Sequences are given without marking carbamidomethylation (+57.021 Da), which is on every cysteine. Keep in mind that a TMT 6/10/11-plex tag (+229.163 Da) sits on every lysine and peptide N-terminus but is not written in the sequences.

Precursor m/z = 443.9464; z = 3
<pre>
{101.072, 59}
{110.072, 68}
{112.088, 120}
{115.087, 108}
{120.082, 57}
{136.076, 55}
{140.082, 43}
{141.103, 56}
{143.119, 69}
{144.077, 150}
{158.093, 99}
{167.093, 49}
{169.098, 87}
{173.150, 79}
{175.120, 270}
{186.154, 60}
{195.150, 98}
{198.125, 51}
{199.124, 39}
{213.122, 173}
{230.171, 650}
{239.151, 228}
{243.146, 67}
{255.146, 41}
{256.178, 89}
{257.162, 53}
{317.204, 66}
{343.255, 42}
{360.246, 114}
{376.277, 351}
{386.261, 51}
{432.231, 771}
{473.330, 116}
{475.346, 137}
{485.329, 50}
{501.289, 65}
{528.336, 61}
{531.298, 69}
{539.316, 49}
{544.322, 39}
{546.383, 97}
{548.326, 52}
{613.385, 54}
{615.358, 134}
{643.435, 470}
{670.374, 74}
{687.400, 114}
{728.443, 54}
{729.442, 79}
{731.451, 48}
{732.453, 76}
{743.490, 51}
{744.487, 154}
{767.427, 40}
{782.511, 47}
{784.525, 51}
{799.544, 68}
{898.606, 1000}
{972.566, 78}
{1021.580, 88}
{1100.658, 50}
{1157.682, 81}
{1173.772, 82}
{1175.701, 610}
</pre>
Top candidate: SDVRPAVK
Reliability: firm
Mods: only the fixed ones
Chemical formula: C53[13C]8H106N14[15N]2O16
Bond coverage: 7 of 7
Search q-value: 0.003
Peptide ends: one end was not made by the enzyme
Order not fixed by the main ion series: none
What each peak is:
- y(1)+, 376.28
- y(2)+, 475.35
- y(3)+, 546.38
- y(4)+, 643.44
- y(5)+, 799.54
- y(6)+, 898.61
- b(1)+, 317.20
- b(2)+, 432.23
- b(3)+, 531.30
- b(4)+, 687.40
- y(5)-NH3+, 782.51
- b(4)-NH3+, 670.37
- b(5)-NH3+, 767.43
- immonium R-NH3, 112.09
- intact tag, 230.17

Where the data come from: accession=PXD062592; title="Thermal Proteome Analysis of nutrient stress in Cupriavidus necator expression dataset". This sample is of Cupriavidus necator H16 origin. The sample: strain: H16; material: cells. Proteins were subjected to digestion with trypsin. Acquisition was done on Q Exactive. The peak lists were processed by MaxQuant, which moves fragments of known charge to their 1+ m/z.